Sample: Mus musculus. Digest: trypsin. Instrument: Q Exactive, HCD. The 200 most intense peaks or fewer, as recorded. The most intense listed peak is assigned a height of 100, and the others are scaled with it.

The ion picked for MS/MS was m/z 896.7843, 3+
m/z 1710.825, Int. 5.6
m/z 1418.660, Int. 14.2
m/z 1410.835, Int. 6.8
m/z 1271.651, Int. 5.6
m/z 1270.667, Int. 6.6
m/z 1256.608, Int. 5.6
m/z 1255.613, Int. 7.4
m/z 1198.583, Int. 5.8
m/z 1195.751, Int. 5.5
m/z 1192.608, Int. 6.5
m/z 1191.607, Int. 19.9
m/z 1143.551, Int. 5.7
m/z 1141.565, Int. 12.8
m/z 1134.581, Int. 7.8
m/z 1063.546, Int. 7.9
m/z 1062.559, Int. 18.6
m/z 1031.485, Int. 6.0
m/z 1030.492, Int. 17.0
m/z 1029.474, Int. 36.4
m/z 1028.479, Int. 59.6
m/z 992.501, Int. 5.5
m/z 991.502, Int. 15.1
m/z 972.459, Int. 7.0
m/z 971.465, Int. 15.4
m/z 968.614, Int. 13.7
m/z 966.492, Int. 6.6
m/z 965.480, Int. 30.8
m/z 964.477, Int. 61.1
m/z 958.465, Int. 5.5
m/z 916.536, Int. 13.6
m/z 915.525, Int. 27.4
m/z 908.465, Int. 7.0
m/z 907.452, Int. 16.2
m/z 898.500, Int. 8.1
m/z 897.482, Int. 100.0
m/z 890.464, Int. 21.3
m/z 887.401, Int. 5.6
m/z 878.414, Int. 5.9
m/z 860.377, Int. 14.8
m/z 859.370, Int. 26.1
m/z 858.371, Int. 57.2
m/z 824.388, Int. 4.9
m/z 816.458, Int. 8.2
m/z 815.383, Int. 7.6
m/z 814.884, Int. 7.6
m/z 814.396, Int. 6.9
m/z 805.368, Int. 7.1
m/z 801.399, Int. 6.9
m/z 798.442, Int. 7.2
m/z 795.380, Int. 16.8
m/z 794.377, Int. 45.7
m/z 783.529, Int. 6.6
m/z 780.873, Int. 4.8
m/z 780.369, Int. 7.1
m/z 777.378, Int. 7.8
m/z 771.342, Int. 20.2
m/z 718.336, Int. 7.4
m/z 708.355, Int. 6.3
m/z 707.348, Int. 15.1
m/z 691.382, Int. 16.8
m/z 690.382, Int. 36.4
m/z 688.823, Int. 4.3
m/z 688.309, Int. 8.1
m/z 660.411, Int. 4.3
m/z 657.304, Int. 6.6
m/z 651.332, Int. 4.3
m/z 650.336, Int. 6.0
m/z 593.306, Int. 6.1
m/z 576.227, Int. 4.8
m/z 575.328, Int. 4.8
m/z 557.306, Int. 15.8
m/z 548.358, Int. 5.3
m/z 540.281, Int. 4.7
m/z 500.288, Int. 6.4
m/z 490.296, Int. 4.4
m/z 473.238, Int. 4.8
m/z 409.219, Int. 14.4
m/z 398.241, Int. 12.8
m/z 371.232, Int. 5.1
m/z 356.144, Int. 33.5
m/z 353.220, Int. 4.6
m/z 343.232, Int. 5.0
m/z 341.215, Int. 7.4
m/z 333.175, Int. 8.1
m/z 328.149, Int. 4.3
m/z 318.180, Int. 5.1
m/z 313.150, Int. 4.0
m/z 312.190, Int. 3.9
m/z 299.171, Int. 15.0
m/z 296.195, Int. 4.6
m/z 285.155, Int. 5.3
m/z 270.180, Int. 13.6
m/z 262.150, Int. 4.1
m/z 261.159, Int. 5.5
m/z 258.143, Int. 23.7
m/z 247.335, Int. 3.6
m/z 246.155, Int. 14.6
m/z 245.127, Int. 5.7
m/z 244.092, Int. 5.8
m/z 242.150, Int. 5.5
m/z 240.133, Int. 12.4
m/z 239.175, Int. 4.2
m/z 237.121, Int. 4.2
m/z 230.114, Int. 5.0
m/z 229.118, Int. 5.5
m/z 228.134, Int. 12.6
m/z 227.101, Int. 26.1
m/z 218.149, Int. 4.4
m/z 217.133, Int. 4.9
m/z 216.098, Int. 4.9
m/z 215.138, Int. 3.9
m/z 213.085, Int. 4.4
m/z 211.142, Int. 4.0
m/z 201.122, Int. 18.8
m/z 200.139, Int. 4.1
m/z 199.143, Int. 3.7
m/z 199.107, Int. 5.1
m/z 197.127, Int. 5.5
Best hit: SLGLFGIQVPEEYGGLGLSNTM[Oxidation]YAR
Confidence: 0.99
Lower-ranked matches: none found
Modified residues: oxidation on M22
Elemental formula: C120H186N30O38S
Error: +1.7 ppm
Explained intensity: 57%
Backbone bonds with an ion: 17 of 24
Taxon: Mus musculus
What each peak is: 201.122 (b_2) | 228.134 (int(GGL)) | 240.133 (b_3-H2O) | 246.155 (y_2) | 258.143 (b_3) | 285.155 (int(GGLG)) | 299.171 (int(GIQ)) | 318.180 (int(GLF)) | 341.215 (int(IQV)) | 343.232 (a_4) | 353.220 (b_4-H2O) | 356.144 (int(PEE)) | 371.232 (b_4) | 398.241 (int(GIQV)) | 409.219 (y_3) | 500.288 (b_5-H2O) | 557.306 (b_6-H2O) | 575.328 (b_6) | 576.227 (int(PEEYG)) | 593.306 (y_5-CH4SO) | 657.304 (y_5) | 707.348 (y_6-CH4SO) | 708.355 (y_6-CH4SO 13C) | 771.342 (y_6) | 794.377 (y_7-CH4SO) | 795.380 (y_7-CH4SO 13C) | 798.442 (b_8-H2O) | 816.458 (b_8) | 858.371 (y_7) | 859.370 (y_7 13C) | 860.377 (y_7 13C2) | 878.414 (y_16-H2O++) | 887.401 (y_16++) | 898.500 (b_9-NH3) | 915.525 (b_9) | 916.536 (b_9 13C) | 964.477 (y_9-CH4SO) | 965.480 (y_9-CH4SO 13C) | 966.492 (y_9-CH4SO 13C2) | 971.465 (y_8) | 1028.479 (y_9) | 1029.474 (y_9 13C) | 1134.581 (y_11-CH4SO) | 1141.565 (y_10) | 1191.607 (y_12-CH4SO) | 1192.608 (y_12-CH4SO 13C) | 1198.583 (y_11) | 1255.613 (y_12) | 1256.608 (y_12 13C) | 1270.667 (b_12) | 1418.660 (y_13)